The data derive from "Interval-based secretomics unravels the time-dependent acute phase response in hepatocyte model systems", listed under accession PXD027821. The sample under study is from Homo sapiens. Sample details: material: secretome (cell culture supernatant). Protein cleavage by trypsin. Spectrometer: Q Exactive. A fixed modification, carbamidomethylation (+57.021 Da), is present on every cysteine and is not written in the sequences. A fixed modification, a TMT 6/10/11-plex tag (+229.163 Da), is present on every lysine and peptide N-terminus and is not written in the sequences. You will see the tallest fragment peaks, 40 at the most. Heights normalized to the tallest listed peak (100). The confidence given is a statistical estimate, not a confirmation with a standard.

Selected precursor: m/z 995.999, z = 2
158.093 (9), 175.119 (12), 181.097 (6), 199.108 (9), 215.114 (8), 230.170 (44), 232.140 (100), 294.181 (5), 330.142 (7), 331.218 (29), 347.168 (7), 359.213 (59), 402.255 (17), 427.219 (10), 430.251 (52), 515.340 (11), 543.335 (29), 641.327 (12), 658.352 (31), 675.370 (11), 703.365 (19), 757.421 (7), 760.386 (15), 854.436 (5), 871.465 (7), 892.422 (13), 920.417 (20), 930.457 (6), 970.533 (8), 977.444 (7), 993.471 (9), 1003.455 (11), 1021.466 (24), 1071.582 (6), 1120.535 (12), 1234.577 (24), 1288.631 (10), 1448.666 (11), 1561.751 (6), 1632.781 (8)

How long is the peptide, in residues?
16 residues in total.

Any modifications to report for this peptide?
No, there is none to report.

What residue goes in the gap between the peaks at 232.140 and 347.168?
Observed difference: 115.028. Matching residue: aspartate (D). Residue mass: 115.027.

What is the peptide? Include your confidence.
EALCGCTVNVPTLDGR
ID confidence: 99%

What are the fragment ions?
158.09 -> y1-NH3; 175.12 -> y1; 181.10 -> internal-PT-H2O; 199.11 -> internal-PT; 215.11 -> y2-NH3; 230.17 -> intact tag; 232.14 -> y2; 330.14 -> y3-NH3; 331.22 -> a1; 347.17 -> y3; 359.21 -> b1; 402.26 -> a2; 427.22 -> internal-PTLD; 430.25 -> b2; 515.34 -> a3; 543.34 -> b3; 641.33 -> y6-NH3; 658.35 -> y6; 675.37 -> a4; 703.37 -> b4; 757.42 -> y7; 760.39 -> b5; 854.44 -> y8-NH3; 871.47 -> y8; 892.42 -> a6; 920.42 -> b6; 970.53 -> y9; 993.47 -> a7; 1003.46 -> b7-H2O; 1021.47 -> b7; 1071.58 -> y10; 1120.54 -> b8; 1234.58 -> b9; 1288.63 -> y12; 1448.67 -> y13; 1561.75 -> y14; 1632.78 -> y15

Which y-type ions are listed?
y1, y2, y3, y6, y7, y8, y9, y10, y12, y13, y14 and y15.